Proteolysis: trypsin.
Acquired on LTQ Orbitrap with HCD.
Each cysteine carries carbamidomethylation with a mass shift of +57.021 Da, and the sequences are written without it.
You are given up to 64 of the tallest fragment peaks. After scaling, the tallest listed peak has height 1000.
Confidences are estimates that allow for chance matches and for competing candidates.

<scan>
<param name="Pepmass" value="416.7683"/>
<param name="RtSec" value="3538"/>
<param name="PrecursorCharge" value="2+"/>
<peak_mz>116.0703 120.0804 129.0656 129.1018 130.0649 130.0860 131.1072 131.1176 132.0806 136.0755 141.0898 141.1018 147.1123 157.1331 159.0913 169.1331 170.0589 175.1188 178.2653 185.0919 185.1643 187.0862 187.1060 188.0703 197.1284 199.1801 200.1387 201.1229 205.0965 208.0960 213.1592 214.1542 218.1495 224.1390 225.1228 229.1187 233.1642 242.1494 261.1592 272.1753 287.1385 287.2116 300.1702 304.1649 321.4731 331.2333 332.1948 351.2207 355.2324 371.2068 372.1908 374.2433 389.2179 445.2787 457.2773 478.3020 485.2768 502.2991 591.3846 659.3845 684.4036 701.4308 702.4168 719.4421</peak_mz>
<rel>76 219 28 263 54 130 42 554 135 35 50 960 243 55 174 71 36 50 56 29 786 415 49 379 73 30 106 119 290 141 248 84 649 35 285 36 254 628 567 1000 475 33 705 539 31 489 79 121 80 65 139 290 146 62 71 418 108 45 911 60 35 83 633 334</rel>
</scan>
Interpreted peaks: 120.0804 [imm F], 129.1018 [y1-H2O], 130.0860 [y1-NH3], 147.1123 [y1], 200.1387 [y2-H2O], 201.1229 [y2-NH3], 214.1542 [a2], 218.1495 [y2], 224.1390 [b2-H2O], 225.1228 [b2-NH3], 242.1494 [b2], 331.2333 [y3], 332.1948 [int FLA], 355.2324 [b3], 374.2433 [int LFL], 389.2179 [int QLF], 445.2787 [int LFLA], 478.3020 [y4], 485.2768 [b4-NH3], 502.2991 [b4], 591.3846 [y5], 702.4168 [y6-NH3], 719.4421 [y6]
Possible sequences:
#1 IQLFLAK | near certain
Modified residues: none
Formula: C41H69N9O9
Calculated monoisotopic mass: 831.5218 Da
Mass error: +0.3 ppm
Share of listed intensity explained: 41%
Cleavages seen: 6 of 6
Neutral mass: 831.522 Da
Order not shown by the fragments: none